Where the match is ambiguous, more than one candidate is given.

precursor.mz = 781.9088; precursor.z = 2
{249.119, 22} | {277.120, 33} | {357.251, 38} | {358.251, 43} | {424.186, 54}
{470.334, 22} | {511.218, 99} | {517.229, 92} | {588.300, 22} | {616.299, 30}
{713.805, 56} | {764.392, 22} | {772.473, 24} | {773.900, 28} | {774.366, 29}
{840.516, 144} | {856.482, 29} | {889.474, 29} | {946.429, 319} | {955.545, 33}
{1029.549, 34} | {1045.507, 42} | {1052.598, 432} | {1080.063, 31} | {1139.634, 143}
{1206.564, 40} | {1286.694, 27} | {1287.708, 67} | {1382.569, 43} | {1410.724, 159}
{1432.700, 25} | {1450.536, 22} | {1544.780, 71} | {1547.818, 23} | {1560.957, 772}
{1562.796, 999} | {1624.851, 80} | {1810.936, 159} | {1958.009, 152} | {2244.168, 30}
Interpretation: FEFSPDPSK(cm)IPIK
Estimated confidence: 70%
Other contenders: n/a
Explained peaks:
y3	357.251
y4	470.334
y7	840.516
y8	955.545
y9	1052.598
y10	1139.634
y11	1286.694
b2	277.120
b3	424.186
b4	511.218
b10	1206.564
a2	249.119

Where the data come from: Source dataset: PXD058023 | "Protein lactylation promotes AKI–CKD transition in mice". Origin (species): Mus musculus. Kidney tissue ground in liquid nitrogen and lysed in 8 M urea with deacetylase inhibitors (NAM, TSA). Proteins reduced with DTT, alkylated with iodoacetamide and digested with trypsin. Lactyl-lysine peptides enriched, analysed by LC-MS/MS on a timsTOF Pro. The sample: material: kidney. The proteins underwent trypsin digestion. Measured on timsTOF Pro. Peaks come from MaxQuant's processed lists, in which most multiply charged fragments are given as 1+.